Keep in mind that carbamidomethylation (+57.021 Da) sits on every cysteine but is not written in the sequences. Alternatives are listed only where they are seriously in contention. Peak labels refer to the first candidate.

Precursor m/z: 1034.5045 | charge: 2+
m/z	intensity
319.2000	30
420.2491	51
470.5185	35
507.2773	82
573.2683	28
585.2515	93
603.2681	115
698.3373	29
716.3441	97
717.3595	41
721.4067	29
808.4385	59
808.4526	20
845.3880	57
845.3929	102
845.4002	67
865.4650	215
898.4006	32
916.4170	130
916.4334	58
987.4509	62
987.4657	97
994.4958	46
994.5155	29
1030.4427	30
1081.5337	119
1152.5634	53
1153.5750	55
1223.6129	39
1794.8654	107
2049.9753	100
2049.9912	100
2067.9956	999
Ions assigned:
319.20: y3
420.25: y4
507.28: y5
721.41: y7
808.44: y8
865.47: y9
994.50: y10
1081.53: y11
1152.56: y12
1223.61: y13
1794.87: y18
603.27: b6
716.34: b7
845.39: b8
916.43: b9
987.47: b10
585.25: b6-H2O
698.34: b7-H2O
898.40: b9-H2O
2068.00: prec
1153.58: y12 isotope
Ranked matches:
1. TATEAELEAASEGSTLSTATK: 0.99
PTMs: none
Elemental formula: C84H142N22O38
Monoisotopic mass: 2066.9855 Da
Precursor error: +4.3 ppm
Backbone bonds with an ion: 13 of 20
Order not fixed by the main ion series: T1-T3, E4-E6, T15-L16, A19-K21

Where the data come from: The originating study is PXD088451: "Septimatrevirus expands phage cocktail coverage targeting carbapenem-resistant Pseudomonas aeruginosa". Septimatrevirus and Pbunavirus phages were isolated and characterized for host range against carbapenem-resistant Pseudomonas aeruginosa, cytotoxicity and cocktail stability. Proteomics was used to characterize a purified phage preparation (virion proteins); a single run is deposited. Protein cleavage by trypsin. What were the spectra measured on? timsTOF HT.